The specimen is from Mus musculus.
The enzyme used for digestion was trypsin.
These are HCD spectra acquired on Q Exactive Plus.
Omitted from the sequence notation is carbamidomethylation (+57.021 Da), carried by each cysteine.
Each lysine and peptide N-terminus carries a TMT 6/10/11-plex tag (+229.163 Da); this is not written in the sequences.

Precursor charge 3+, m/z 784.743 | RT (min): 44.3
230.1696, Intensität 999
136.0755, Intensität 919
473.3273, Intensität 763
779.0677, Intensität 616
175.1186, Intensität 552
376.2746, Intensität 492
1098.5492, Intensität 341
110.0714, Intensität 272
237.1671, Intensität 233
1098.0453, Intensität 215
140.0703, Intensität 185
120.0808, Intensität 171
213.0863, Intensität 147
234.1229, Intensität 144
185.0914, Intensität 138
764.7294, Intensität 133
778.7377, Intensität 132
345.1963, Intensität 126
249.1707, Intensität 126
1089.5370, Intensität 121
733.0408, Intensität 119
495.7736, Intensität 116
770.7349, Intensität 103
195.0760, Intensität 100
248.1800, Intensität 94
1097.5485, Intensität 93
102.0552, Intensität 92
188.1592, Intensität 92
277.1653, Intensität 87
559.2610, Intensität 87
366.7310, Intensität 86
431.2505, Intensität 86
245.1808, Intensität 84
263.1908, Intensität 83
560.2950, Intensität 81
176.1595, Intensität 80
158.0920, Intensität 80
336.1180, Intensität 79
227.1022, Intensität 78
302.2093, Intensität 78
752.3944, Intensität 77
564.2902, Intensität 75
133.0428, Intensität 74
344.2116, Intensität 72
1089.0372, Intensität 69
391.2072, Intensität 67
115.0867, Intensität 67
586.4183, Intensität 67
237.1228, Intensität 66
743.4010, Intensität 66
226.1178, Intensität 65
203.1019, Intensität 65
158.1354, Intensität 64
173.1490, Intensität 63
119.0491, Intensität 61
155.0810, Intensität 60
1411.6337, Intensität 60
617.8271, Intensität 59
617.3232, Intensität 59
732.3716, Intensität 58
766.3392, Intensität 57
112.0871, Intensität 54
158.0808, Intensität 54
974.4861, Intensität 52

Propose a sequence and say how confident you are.
NSFREQLEEEEEAKR - secure

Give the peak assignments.
175.1186 y1 | 302.2093 y3^2 | 366.7310 y4^2 | 495.7736 y6^2 | 560.2950 y7^2 | 344.2116 b1 | 617.3232 b8^2 | 158.0920 y1-17 | 974.4861 b6-17 | 778.7377 parent-18^3 | 779.0677 parent-17^3 | 391.2072 int. SFR | 102.0552 imm. E | 112.0871 imm. R-17 | 120.0808 imm. F | 230.1696 tag ion | 617.8271 b8^2+i

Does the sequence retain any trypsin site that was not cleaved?
n = 2; after R4 and K14.

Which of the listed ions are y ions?
y1, y3, y4, y6 and y7.

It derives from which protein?
Myosin-9 (Myh9, Q8VDD5), residues 1339 to 1353.